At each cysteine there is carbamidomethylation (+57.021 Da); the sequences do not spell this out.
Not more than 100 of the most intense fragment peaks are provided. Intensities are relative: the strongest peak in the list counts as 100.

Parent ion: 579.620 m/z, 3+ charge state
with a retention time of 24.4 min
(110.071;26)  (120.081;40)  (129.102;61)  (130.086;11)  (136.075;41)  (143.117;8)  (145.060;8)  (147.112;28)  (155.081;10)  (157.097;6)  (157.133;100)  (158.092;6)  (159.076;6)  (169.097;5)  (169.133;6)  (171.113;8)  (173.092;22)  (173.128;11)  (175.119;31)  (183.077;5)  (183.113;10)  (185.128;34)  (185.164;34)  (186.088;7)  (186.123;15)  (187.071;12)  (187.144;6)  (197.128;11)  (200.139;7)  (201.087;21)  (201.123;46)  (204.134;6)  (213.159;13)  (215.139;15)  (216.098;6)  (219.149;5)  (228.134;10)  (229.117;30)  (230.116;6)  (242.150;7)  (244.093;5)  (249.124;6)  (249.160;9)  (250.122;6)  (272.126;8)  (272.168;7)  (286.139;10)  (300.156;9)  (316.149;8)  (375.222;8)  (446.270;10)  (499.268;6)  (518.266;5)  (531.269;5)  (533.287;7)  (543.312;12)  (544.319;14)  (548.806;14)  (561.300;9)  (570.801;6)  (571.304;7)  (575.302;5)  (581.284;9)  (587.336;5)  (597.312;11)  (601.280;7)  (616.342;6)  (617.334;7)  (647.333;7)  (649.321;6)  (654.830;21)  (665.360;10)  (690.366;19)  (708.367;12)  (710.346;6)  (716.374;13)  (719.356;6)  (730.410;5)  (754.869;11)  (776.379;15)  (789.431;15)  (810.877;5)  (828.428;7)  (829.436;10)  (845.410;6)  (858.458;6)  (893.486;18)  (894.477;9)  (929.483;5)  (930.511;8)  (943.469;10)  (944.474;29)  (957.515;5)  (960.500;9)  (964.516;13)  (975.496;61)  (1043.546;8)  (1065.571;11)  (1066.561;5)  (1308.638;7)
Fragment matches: 201.123 is a2; 120.081 is imm. F; 175.119 is y1; 229.117 is b2; 654.830 is y13^2; 690.366 is y6-H2O; 893.486 is y8; 964.516 is y9; 708.367 is y6; 1065.571 is y10; 597.312 is y12^2; 754.869 is y15^2; 446.270 is y4; 300.156 is b3; 561.300 is y5; 1308.638 is y13; 533.287 is y10^2; 719.356 is y14^2; 710.346 is y14-H2O^2; 158.092 is y1-NH3; 244.093 is int N[+0.9840]GA; 810.877 is y16-NH3^2
Interpretation: VEAEN[+0.9840]GATAGKFDLASR [0.98]
Mods: deamidation on N5
Molecular formula: C73H117N21O28
Theoretical neutral mass: 1735.8377 Da
Matched intensity: 25%
Bonds covered: 11 of 16
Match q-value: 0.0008
Measured neutral mass: 1735.838 Da

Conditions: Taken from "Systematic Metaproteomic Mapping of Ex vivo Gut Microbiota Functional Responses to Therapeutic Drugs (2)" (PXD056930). The sample: organism: human gut metagenome; material: feces (ex vivo cultured gut microbiota). Digestion: trypsin. The mass spectrometer used was Orbitrap Exploris 480, with HCD as the fragmentation method.